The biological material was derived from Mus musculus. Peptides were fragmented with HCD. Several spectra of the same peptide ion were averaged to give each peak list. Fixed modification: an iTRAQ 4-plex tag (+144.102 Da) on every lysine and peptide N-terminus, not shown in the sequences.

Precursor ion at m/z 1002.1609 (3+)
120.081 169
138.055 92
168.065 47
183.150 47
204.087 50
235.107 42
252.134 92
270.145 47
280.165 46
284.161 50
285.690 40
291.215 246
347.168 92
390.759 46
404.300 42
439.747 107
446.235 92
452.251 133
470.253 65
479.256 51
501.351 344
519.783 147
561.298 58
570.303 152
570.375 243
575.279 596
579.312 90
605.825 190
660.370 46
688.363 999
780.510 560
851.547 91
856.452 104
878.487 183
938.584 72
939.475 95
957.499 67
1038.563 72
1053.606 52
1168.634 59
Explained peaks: {"y_1": 291.215, "y_2": 404.300, "y_3": 501.351, "y_6": 878.487, "y_6++": 439.747, "b_2": 347.168, "b_3": 446.235, "b_4": 575.279, "b_5": 688.363, "b_7": 856.452, "b_8": 957.499, "y_4-H3PO4": 570.375, "y_4-H3PO4++": 285.690, "y_6-H3PO4": 780.510, "y_6-H3PO4++": 390.759, "y_7-H3PO4": 851.547, "y_8-H3PO4": 938.584, "y_9-H3PO4": 1053.606, "y_10-H3PO4": 1168.634, "b_9-H2O": 1038.563, "a_5": 660.370, "int FS": 235.107, "int PAT-H2O": 252.134, "int PAT": 270.145, "F immonium": 120.081}
Best candidate: SDVEIPATVTAFSFEDDSAPLS[Phospho]PLK
Match probability: 99%
Modifications: phosphorylation on S22 | Formula: C126[13C]6H207N28[15N]2O47P | Share of listed intensity explained: 77% | Bond coverage: 10 of 24